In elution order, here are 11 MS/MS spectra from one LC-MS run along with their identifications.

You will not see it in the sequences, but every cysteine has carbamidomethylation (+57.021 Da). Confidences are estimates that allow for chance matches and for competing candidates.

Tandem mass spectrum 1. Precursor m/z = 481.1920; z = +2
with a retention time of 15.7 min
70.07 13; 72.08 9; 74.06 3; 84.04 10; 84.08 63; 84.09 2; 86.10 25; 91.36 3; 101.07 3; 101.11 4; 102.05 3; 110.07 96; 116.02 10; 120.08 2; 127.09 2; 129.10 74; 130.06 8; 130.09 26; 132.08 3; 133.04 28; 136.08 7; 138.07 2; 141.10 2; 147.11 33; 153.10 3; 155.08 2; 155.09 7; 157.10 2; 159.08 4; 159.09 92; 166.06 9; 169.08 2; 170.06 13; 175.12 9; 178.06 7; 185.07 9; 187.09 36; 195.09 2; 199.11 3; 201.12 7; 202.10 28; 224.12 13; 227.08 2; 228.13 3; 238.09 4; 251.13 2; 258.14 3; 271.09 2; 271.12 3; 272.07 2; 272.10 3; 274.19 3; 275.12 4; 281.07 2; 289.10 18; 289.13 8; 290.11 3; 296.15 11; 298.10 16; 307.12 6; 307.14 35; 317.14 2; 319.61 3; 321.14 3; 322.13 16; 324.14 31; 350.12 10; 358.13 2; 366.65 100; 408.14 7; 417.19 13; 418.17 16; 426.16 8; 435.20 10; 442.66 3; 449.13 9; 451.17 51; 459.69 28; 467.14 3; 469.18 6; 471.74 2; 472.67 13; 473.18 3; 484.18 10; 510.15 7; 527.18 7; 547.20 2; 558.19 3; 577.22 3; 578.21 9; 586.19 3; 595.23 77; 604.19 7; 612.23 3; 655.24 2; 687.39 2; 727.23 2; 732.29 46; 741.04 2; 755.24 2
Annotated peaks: {"imm Q-NH3": 84.04, "imm K-NH3": 84.08, "imm Q": 101.07, "imm K": 101.11, "imm H": 110.07, "y_1-H2O+": 129.10, "y_1-NH3+": 130.09, "imm C(cam)": 133.04, "y_1+": 147.11, "imm W": 159.09, "a_1+": 202.10, "CQ internal": 289.10, "y_2-H2O+": 289.13, "y_2-NH3+": 290.11, "HC internal": 298.10, "y_2+": 307.14, "b_4-NH3++": 319.61, "y_5-NH3++": 358.13, "y_5++": 366.65, "y_3-H2O+": 417.19, "y_3-NH3+": 418.17, "HCQ internal": 426.16, "y_3+": 435.20, "CQC internal": 449.13, "p-NH3++": 472.67, "b_3+": 527.18, "y_4-H2O+": 577.22, "y_4-NH3+": 578.21, "y_4+": 595.23, "b_4+": 655.24, "y_5+": 732.29}
Peptide: (carb)-WHCQCK
Match confidence: 0.99

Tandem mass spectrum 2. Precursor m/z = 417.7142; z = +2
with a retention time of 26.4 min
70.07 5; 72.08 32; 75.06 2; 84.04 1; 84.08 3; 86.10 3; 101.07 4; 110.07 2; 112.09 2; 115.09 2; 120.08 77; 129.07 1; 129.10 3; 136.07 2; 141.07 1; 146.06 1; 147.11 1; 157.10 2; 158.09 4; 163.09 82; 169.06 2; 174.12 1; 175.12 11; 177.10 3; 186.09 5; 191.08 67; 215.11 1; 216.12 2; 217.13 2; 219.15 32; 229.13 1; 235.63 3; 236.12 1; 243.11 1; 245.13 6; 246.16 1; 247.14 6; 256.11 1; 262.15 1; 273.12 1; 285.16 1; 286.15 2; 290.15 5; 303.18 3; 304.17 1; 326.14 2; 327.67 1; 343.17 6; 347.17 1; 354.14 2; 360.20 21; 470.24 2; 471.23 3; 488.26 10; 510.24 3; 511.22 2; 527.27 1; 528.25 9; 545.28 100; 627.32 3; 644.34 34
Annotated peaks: {"imm V": 72.08, "imm Q-NH3": 84.04, "imm Q": 101.07, "imm R-NH3": 112.09, "imm F": 120.08, "GA internal": 129.07, "VG-CO internal": 129.10, "VG internal": 157.10, "y_1-NH3+": 158.09, "a_1+": 163.09, "y_1+": 175.12, "GQ internal": 186.09, "b_1+": 191.08, "y_2-NH3+": 229.13, "y_5-NH3++": 236.12, "GQG internal": 243.11, "y_2+": 246.16, "a_2+": 262.15, "VGQ internal": 285.16, "y_3-NH3+": 286.15, "b_2+": 290.15, "y_3+": 303.18, "y_4-NH3+": 343.17, "b_3+": 347.17, "y_4+": 360.20, "y_5-NH3+": 471.23, "y_5+": 488.26, "y_6-NH3+": 528.25, "y_6+": 545.28, "y_7-NH3+": 627.32, "y_7+": 644.34}
Peptide: (carb)-FVGQGGAR
Match confidence: 0.99

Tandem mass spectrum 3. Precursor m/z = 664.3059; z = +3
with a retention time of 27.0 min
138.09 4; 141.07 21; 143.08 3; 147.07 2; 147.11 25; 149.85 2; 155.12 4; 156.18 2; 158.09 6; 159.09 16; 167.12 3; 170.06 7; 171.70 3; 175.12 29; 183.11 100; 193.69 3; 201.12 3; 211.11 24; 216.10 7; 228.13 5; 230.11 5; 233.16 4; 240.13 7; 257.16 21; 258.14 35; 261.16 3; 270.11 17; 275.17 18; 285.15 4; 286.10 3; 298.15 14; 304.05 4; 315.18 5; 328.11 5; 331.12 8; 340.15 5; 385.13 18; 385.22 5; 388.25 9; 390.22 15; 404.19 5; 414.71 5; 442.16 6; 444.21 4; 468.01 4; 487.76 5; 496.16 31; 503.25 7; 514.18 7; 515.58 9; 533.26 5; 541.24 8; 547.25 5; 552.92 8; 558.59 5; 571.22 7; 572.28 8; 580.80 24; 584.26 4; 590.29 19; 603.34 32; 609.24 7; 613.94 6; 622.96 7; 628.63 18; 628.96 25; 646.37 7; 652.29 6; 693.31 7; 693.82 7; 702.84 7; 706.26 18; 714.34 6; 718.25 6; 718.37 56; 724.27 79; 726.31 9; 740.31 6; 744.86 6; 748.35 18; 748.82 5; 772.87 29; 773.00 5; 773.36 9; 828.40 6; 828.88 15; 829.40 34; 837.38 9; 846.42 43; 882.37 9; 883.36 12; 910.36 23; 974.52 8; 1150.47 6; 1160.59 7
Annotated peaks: {"y_2++": 138.09, "a_1+": 143.08, "y_1+": 147.11, "imm W": 159.09, "y_2-H2O+": 257.16, "y_2-NH3+": 258.14, "y_2+": 275.17, "QDS internal": 331.12, "y_3+": 388.25, "y_7-H2O++": 414.71, "DSQL internal": 444.21, "y_8++": 487.76, "y_9++": 580.80, "y_5+": 603.34, "y_11++": 702.84, "y_6+": 718.37, "y_7-H2O+": 828.40, "y_7-NH3+": 829.40, "y_7+": 846.42, "y_8+": 974.52, "y_9+": 1160.59}
Peptide: (ac)-QVEGMEDWKQDSQLQK
Match confidence: 0.90

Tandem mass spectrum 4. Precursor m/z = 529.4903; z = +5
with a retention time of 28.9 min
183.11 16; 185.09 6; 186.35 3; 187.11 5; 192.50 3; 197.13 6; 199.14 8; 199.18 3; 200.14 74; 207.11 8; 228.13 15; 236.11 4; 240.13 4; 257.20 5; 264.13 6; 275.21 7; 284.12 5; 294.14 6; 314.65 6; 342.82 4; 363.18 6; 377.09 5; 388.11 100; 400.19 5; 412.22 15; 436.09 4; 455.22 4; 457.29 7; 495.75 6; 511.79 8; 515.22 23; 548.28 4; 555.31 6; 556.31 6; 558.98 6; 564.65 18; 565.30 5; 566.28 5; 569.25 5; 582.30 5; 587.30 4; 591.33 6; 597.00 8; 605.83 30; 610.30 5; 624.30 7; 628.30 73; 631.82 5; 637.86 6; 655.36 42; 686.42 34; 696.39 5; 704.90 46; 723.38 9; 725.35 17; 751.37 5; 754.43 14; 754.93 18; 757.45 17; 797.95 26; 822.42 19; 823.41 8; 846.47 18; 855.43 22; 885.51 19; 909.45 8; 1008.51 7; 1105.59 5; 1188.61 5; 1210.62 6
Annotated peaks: {"PS internal": 185.09, "SV internal": 187.11, "y_5+++": 197.13, "VV internal": 199.14, "a_2+": 200.14, "b_2+": 228.13, "y_2-H2O+": 257.20, "y_2+": 275.21, "PGE internal": 284.12, "PGEK internal": 412.22, "y_9++": 511.79, "DRQD internal": 515.22, "y_10++": 555.31, "y_16+++": 564.65, "y_17+++": 597.00, "y_11++": 605.83, "y_12++": 655.36, "y_6+": 686.42, "y_13-NH3++": 696.39, "y_13++": 704.90, "b_6-NH3+": 723.38, "y_14++": 754.43, "y_14++ isotope": 754.93, "y_7+": 757.45, "y_15++": 797.95, "y_16++": 846.47, "b_7+": 855.43, "y_8+": 885.51}
Peptide: NILDRQDPPSVVVTSHQAPGEKKK
Match confidence: 0.99

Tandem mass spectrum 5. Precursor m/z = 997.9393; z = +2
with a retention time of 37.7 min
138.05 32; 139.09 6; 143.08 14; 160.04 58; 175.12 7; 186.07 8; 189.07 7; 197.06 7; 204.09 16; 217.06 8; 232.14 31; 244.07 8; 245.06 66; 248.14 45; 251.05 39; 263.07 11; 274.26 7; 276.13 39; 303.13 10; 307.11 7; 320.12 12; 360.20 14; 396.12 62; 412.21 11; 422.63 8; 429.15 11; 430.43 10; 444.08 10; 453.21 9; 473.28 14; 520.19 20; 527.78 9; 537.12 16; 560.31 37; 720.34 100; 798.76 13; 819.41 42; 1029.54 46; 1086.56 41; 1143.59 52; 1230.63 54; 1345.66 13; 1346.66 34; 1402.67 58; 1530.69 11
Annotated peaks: {"y_1+": 175.12, "y_2+": 232.14, "y_3+": 360.20, "y_4+": 473.28, "y_5+": 560.31, "y_6+": 720.34, "y_7+": 819.41, "y_9+": 1029.54, "y_10+": 1086.56, "y_11+": 1143.59, "y_12+": 1230.63, "y_13+": 1345.66, "y_13+ isotope": 1346.66, "y_14+": 1402.67}
Peptide: TDSCQGDSGGPLVCSLQGR as its M+1 isotope
Match confidence: 0.90

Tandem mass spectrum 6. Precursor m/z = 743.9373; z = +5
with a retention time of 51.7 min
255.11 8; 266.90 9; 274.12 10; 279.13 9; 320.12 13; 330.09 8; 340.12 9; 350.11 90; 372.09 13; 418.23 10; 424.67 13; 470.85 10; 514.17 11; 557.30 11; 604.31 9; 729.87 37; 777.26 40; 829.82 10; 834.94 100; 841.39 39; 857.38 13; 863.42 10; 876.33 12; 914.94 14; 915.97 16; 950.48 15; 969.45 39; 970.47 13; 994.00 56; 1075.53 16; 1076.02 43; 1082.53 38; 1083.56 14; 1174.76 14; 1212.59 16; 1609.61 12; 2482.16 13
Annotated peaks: {"CL internal": 274.12, "b_3+": 340.12, "y_12++": 729.87, "b_6+": 777.26, "y_14++": 834.94, "y_7+": 841.39, "b_7+": 876.33, "y_16++": 950.48, "y_8+": 969.45, "y_17++": 994.00, "y_18++": 1075.53, "y_18++ isotope": 1076.02, "y_9+": 1082.53}
Peptide: SDHYNCVSSGGQCLYSACPIFTKIQGTCYRGK as its M+1 isotope
Match confidence: 0.90

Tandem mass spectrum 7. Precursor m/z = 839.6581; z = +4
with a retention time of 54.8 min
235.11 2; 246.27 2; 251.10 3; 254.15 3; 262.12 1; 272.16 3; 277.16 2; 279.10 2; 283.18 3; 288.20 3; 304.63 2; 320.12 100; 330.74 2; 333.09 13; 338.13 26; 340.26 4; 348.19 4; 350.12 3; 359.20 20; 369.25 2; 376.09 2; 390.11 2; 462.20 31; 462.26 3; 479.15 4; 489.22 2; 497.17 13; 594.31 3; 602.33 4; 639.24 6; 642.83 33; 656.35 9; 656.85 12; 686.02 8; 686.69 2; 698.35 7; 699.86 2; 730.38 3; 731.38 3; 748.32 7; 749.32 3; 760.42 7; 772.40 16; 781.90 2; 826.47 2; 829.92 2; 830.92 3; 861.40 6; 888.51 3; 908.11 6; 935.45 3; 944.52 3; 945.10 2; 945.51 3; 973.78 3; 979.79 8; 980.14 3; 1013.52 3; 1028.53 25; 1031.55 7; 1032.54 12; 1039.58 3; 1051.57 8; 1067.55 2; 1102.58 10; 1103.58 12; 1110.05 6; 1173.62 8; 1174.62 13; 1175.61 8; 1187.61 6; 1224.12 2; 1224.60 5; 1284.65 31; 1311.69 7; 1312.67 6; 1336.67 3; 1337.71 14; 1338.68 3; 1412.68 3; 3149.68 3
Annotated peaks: {"b_3-H2O+": 254.15, "b_3+": 272.16, "PGK internal": 283.18, "NCD internal": 390.11, "y_4+": 489.22, "y_10++": 594.31, "y_11++": 642.83, "y_18+++": 686.02, "y_12-NH3++": 698.35, "y_6+": 748.32, "y_14++": 829.92, "y_7+": 861.40, "y_18++": 1028.53, "y_19++": 1110.05, "y_10+": 1187.61, "y_21++": 1224.12, "y_11+": 1284.65}
Peptide: IASFSQNCDIYPGKDFVQPPTKICVGCPR as its M+1 isotope
Match confidence: 0.90

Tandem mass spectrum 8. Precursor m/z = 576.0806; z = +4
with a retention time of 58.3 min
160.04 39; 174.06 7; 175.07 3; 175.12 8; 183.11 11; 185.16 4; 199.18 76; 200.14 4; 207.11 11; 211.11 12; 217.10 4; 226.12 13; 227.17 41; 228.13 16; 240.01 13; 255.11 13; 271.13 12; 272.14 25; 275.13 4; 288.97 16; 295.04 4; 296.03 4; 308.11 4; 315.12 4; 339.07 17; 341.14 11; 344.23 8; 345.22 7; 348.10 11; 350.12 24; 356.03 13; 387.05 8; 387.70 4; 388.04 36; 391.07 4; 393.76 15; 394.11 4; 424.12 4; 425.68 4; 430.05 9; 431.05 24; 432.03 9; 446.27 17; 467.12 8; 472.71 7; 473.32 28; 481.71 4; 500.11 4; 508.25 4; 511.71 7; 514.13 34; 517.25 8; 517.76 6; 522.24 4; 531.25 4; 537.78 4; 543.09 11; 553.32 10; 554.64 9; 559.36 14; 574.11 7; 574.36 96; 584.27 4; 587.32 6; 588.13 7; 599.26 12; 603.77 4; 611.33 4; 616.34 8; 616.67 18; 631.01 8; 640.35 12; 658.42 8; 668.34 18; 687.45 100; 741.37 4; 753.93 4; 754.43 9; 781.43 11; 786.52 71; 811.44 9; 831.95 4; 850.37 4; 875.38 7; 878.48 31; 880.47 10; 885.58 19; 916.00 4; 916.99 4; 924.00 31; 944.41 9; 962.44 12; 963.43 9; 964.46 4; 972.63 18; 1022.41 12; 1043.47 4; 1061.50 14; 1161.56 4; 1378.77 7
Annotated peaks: {"a_2+": 199.18, "y_3-NH3++": 200.14, "b_2+": 227.17, "PQD internal": 341.14, "y_6++": 344.23, "y_7++": 393.76, "y_4+": 473.32, "y_5+": 574.36, "PQDKD internal": 584.27, "y_17+++": 616.34, "y_17+++ isotope": 616.67, "y_6+": 687.45, "y_14++": 753.93, "y_14++ isotope": 754.43, "y_7+": 786.52, "y_15++": 811.44, "y_8+": 885.58, "y_17++": 924.00, "y_9+": 972.63, "y_13+": 1378.77}
Peptide: ILLNPQDKDGSFSVVITGLRK as its M+1 isotope
Match confidence: 0.90

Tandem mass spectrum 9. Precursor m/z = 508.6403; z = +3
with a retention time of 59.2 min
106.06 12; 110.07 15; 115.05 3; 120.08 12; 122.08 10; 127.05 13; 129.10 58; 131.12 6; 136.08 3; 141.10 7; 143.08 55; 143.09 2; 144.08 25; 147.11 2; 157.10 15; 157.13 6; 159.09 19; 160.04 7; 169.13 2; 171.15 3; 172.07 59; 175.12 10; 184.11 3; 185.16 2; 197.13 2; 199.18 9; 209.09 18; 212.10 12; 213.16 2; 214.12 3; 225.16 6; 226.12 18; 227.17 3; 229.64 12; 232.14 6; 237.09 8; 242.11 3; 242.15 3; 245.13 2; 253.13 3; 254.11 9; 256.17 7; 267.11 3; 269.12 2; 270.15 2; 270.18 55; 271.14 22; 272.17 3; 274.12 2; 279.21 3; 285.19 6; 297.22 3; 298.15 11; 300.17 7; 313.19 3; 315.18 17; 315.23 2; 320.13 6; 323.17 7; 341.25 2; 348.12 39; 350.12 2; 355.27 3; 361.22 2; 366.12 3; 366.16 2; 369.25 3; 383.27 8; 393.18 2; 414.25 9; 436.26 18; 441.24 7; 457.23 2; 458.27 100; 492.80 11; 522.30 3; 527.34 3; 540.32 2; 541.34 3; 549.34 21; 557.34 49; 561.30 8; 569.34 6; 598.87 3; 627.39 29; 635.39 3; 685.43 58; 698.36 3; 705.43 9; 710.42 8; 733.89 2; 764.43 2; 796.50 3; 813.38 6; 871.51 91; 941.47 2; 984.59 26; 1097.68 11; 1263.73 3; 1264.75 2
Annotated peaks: {"GV-CO internal": 129.10, "a_2+": 144.08, "GV internal": 157.10, "imm W": 159.09, "VP-CO internal": 169.13, "b_2+": 172.07, "y_1+": 175.12, "VL-CO internal": 185.16, "VP internal": 197.13, "LI-CO internal": 199.18, "VL internal": 213.16, "GVG internal": 214.12, "LI internal": 227.17, "y_4++": 229.64, "y_2-NH3+": 245.13, "b_3-H2O+": 253.13, "b_3-NH3+": 254.11, "VGV internal": 256.17, "GVL internal": 270.18, "b_3+": 271.14, "IW-CO internal": 272.17, "IW internal": 300.17, "GVGV internal": 313.19, "WK internal": 315.18, "y_3+": 361.22, "VGVL internal": 369.25, "GVLI internal": 383.27, "WKV internal": 414.25, "y_7++": 436.26, "y_4-NH3+": 441.24, "y_4+": 458.27, "y_8++": 492.80, "b_6-H2O+": 522.30, "IWKV internal": 527.34, "LIWK internal": 541.34, "y_9++": 549.34, "y_5+": 557.34, "y_10++": 598.87, "y_11++": 627.39, "b_7-H2O+": 635.39, "y_6+": 685.43, "y_13++": 705.43, "y_7+": 871.51, "y_8+": 984.59, "y_9+": 1097.68}
Peptide: NGVGVLIWKVPVSR
Match confidence: 0.99

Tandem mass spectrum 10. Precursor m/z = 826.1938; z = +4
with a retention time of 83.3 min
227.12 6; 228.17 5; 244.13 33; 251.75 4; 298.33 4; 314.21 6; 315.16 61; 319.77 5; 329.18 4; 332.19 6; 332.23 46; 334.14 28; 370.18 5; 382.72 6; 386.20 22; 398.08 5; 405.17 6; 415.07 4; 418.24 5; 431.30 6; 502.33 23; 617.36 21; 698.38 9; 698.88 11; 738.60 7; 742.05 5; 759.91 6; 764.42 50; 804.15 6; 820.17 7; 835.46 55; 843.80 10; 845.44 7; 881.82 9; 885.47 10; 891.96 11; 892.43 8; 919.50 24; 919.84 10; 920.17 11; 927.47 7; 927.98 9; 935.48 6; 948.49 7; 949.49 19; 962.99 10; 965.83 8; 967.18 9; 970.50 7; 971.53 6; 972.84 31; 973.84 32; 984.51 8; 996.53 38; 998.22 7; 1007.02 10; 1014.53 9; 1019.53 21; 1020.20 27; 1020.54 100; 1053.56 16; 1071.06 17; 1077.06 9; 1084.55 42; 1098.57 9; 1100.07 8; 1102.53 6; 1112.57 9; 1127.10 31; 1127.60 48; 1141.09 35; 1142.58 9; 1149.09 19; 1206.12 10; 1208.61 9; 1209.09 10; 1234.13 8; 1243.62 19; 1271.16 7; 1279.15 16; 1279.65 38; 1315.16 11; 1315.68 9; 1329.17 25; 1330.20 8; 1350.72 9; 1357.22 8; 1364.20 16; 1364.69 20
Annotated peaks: {"VK internal": 228.17, "b_2+": 244.13, "y_3-H2O+": 314.21, "b_3+": 315.16, "AFI internal": 332.19, "y_3+": 332.23, "AFD internal": 334.14, "y_7++": 382.72, "b_4+": 386.20, "AFDA internal": 405.17, "y_8++": 418.24, "y_4+": 431.30, "y_5+": 502.33, "y_6+": 617.36, "y_7+": 764.42, "y_8+": 835.46, "y_22+++": 843.80, "y_24+++": 919.50, "y_25+++": 972.84, "y_26+++": 996.53, "y_27+++": 1020.20, "b_18++": 1020.54, "b_19++": 1084.55, "b_20++": 1141.09, "b_21++": 1234.13}
Peptide: (carb)-TVAACNLPIVRGPCRAFIQLWAFDAVKGK
Match confidence: 0.99

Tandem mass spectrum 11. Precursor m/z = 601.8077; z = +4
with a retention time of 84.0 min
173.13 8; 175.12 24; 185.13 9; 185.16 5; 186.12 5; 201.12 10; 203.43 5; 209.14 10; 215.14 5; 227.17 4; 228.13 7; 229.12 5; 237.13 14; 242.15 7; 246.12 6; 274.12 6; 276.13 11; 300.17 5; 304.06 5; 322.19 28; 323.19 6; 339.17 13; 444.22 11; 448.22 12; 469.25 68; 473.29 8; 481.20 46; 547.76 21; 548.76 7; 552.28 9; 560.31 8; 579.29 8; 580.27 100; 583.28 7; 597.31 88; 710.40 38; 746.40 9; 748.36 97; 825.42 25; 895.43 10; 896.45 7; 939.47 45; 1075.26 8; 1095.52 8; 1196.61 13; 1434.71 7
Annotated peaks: {"SL-CO internal": 173.13, "y_1+": 175.12, "AL internal": 185.13, "SL internal": 201.12, "a_2+": 209.14, "LN internal": 228.13, "VE internal": 229.12, "b_2+": 237.13, "LQ internal": 242.15, "FQ internal": 276.13, "y_2+": 322.19, "b_6++": 339.17, "PAFQ internal": 444.22, "b_8++": 448.22, "y_3+": 469.25, "b_4+": 481.20, "b_10++": 547.76, "a_5+": 552.28, "b_5+": 580.27, "y_4+": 597.31, "y_5+": 710.40, "b_7+": 748.36, "y_6+": 825.42, "b_8+": 895.43, "y_7+": 939.47, "y_10+": 1196.61}
Peptide: HVEDVPAFQALGSLNDLQFFR as its M+1 isotope
Match confidence: 0.90

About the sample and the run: Biological source: Homo sapiens. Sample details: material: urine; method: MStern blot, Q Exactive, 75 min gradient, DDA. Cleaved with trypsin. Which fragmentation method? HCD.